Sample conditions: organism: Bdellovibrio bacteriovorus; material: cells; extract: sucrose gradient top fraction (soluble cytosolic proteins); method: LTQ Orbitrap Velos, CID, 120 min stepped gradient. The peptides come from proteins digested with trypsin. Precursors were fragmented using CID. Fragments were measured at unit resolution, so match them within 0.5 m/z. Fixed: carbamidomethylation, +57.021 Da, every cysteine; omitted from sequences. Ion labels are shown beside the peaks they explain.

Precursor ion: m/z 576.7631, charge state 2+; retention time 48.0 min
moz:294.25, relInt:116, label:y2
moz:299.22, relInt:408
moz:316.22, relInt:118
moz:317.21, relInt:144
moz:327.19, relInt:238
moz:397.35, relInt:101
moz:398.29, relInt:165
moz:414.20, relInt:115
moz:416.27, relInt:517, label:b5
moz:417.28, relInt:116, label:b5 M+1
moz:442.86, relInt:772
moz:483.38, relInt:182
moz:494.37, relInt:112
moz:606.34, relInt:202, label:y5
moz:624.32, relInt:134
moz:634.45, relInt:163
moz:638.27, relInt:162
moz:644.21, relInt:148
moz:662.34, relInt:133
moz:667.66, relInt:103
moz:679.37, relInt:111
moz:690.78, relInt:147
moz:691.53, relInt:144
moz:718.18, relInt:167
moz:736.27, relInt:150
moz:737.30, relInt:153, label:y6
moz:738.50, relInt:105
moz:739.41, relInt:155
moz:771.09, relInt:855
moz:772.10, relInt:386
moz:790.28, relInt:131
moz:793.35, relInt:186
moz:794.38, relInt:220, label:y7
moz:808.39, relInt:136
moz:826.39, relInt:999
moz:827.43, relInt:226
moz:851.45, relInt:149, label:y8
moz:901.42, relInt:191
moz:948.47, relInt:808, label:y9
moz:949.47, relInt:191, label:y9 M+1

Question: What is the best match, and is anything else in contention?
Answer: {"GM[Oxidation]PGGMAQLM[Oxidation]K": "probable, 95%"}

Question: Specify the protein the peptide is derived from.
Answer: Nucleoid-associated protein B9G79_01025 (B9G79_01025, A0A1Z3N446, Bdellovibrio bacteriovorus), residues 3 to 13; the same sequence is also encoded elsewhere (other genes: 1).

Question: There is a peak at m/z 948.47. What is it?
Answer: The peak at m/z 948.47 belongs to y9, i.e. the last 9 residues (PGGMAQLMK), charge 1+.

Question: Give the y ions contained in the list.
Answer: y2, y5, y6, y7, y8 and y9.

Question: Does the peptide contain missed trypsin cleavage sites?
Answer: It has none.